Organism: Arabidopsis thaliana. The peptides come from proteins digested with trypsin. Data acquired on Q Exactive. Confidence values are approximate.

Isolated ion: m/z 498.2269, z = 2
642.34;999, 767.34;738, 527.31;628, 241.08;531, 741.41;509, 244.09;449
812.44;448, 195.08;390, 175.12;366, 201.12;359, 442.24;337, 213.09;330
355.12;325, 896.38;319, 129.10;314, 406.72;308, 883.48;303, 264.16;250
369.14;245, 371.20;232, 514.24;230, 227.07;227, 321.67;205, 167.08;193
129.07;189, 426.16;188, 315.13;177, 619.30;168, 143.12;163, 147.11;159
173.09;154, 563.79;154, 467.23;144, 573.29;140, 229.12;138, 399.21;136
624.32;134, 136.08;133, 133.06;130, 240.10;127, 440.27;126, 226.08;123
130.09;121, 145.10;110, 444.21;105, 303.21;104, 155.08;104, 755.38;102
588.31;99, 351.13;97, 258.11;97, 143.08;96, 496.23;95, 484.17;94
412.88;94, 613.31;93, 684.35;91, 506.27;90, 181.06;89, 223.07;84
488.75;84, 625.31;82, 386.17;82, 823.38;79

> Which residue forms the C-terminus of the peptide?
Arginine (R)

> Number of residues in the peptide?
It contains 8 residues.

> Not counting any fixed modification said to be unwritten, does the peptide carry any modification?
No modification to report.

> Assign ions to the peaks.
175.12 y1 +R; 467.23 y3 +YE; 767.34 y6 +GNE; 896.38 y7 +E; 229.12 b2 +VE; 201.12 a2; 136.08 Y immonium

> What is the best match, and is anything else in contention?
1. VEGNEYER | fairly high

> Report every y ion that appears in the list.
y1, y3, y6 and y7.

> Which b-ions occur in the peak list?
b2.

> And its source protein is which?
AIG2-like protein A (AIG2LA, Q9FIX2), residues 82 to 89 (other genes whose proteins hold it: 6).

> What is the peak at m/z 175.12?
It is y1 at m/z 175.12: the last residue (R), charge 1+.